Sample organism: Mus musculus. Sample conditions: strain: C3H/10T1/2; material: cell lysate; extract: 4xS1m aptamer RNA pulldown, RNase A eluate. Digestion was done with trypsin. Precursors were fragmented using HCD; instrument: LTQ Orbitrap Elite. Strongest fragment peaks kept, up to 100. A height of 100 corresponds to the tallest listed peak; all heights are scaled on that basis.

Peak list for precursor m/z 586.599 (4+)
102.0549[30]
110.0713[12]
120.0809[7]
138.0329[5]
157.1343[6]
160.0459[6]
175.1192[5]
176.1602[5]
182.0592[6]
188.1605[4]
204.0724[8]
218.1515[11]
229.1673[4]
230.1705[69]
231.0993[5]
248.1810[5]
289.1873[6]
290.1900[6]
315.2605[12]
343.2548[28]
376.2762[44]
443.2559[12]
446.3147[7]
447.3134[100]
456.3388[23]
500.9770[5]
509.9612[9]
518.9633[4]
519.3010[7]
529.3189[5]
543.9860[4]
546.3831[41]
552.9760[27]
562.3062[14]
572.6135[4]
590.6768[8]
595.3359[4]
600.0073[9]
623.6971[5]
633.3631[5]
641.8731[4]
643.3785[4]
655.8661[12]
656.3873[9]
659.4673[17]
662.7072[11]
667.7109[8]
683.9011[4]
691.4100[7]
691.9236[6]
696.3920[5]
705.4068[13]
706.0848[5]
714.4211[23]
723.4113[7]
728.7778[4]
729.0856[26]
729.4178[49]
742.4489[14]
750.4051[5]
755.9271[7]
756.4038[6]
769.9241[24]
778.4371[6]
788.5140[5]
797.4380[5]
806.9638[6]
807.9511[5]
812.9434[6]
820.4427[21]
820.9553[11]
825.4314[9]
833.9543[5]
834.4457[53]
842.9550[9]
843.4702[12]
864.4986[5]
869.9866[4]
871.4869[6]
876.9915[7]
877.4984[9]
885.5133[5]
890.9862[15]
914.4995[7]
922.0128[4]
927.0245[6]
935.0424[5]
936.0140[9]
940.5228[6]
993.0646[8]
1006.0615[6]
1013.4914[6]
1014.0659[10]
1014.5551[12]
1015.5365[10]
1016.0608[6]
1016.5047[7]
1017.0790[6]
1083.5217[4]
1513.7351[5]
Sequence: (tmt)-LIEEETARRVEELVAK(tmt)
Est. probability: 99%
Competing matches: none close
Modifications: a TMT 6/10/11-plex tag on the N-terminus and a TMT 6/10/11-plex tag on K16; Formula: C97[13C]8H181N25[15N]2O32; Theoretical neutral mass: 2342.3575 Da; Intensity explained: 57%; Cleavages seen: 11 of 15; Species: Mus musculus; Observed mass: 2342.367 Da
Fragment assignments:
447.3134	y2
230.1705	tag ion
834.4457	b12-NH3^2
376.2762	y1
546.3831	y3
102.0549	Imm-E
343.2548	b1
769.9241	b11-NH3^2
714.4211	b4
456.3388	b2
659.4673	y4
890.9862	b13-NH3^2
742.4489	y11-NH3^2
562.3062	b12^3
705.4068	b10-NH3^2
843.4702	b5
655.8661	b9-NH3^2
443.2559	b9^3
315.2605	a1
1015.5365	b7
600.0073	b13^3
842.9550	b12^2
936.0140	y14-NH3^2
667.7109	y15^3
519.3010	b11^3
778.4371	b11^2
806.9638	y12-NH3^2
691.9236	y10-NH3^2
871.4869	y13-NH3^2
940.5228	b14-NH3^2
500.9770	y11^3
833.9543	b12-H2O^2
231.0993	int. ET
788.5140	y5
543.9860	y12^3